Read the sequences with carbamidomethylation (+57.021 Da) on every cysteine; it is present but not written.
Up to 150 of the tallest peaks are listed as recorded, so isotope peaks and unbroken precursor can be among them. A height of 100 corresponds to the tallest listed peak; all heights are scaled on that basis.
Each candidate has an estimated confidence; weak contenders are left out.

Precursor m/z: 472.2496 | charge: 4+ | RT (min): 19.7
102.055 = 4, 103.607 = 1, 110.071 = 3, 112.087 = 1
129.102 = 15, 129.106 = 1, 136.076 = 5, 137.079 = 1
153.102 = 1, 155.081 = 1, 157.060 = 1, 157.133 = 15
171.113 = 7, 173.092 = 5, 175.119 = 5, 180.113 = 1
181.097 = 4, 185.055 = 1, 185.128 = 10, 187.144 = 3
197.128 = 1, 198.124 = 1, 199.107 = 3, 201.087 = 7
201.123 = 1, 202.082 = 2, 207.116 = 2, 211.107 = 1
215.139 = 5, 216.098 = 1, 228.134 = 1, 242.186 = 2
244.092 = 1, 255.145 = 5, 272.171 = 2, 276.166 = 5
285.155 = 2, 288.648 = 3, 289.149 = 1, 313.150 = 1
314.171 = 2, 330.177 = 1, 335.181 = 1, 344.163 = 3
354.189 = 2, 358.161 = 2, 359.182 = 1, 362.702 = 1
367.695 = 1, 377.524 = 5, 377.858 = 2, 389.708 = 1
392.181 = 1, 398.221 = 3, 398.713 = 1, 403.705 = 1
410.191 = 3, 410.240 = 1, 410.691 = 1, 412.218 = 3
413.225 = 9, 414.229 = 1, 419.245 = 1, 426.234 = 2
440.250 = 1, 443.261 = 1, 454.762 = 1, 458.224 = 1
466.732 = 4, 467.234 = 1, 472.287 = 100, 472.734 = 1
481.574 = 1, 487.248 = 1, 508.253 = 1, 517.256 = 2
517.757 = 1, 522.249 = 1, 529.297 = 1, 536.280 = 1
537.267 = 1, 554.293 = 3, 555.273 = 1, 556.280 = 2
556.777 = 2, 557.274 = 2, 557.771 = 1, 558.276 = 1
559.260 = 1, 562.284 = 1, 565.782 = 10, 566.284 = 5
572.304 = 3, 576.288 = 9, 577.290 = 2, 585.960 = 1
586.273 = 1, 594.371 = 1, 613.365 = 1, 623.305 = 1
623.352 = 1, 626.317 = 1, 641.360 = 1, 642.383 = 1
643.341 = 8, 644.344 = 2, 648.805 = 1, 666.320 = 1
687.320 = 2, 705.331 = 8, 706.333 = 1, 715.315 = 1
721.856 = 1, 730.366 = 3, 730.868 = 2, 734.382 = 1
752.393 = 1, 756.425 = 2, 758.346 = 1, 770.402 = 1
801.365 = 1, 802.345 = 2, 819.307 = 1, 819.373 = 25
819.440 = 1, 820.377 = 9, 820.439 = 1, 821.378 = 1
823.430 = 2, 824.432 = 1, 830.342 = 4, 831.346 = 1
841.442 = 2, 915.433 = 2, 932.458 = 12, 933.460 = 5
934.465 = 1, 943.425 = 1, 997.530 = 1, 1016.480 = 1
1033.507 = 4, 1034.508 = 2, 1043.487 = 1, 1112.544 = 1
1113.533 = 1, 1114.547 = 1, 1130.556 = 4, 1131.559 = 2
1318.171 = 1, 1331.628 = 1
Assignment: LAELKSNPTLNEYHTR
Assignment confidence: 99%
Formula: C82H132N24O27
Intensity explained: 56%
Cleavages seen: 14 of 15
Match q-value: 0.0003
Protein: Apolipoprotein A-I (Apoa1, Q00623)
Residues: 201-216
Observed mass: 1884.969 Da
Order not fixed by the main ion series: L1-A2
Peak assignments:
mz,ion
102.055,imm. E
110.071,imm. H
112.087,imm. R-NH3
136.076,imm. Y
137.079,imm. Y isotope
157.133,a2
171.113,int PT-CO
173.092,int AE-CO
175.119,y1
181.097,int PT-H2O
185.128,b2
187.144,int TL-CO
197.128,int TL-H2O
199.107,int PT
201.087,int AE
202.082,int SN
207.116,y3++
215.139,int TL
216.098,int NE-CO
228.134,int LN
242.186,int LK
244.092,int NE
276.166,y2
288.648,y4++
289.149,y4++ isotope
313.150,int NPT
314.171,b3
330.177,int KSN
344.163,y5-H2O++
377.524,y9+++
377.858,y9+++ isotope
410.191,y6++
410.691,y6++ isotope
413.225,y3
414.229,y3 isotope
426.234,int NPTL
443.261,int LKSN
458.224,y7-NH3++
466.732,y7++
467.234,y7++ isotope
487.248,y12+++
508.253,y8-H2O++
517.256,y8++
517.757,y8++ isotope
555.273,int PTLNE
557.274,y9-NH3++
557.771,y9-NH3++ isotope
558.276,y4-H2O
559.260,y4-NH3
565.782,y9++
566.284,y9++ isotope
576.288,y4
577.290,y4 isotope
642.383,b6
666.320,y11++
687.320,y5-H2O
705.331,y5
706.333,y5 isotope
721.856,y12-NH3++
730.366,y12++
730.868,y12++ isotope
756.425,b7
801.365,y6-H2O
802.345,y6-NH3
819.373,y6
820.377,y6 isotope
821.378,y6 2nd isotope
915.433,y7-NH3
932.458,y7
933.460,y7 isotope
934.465,y7 2nd isotope
1016.480,y8-NH3
1033.507,y8
1034.508,y8 isotope
1112.544,y9-H2O
1113.533,y9-NH3
1130.556,y9
1131.559,y9 isotope
1331.628,y11

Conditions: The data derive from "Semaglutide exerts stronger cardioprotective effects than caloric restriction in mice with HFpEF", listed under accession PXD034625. Taxon: Mus musculus. Recorded for this sample: material: blood plasma. Proteins were proteolysed with trypsin. For these spectra the fragmentation method was HCD.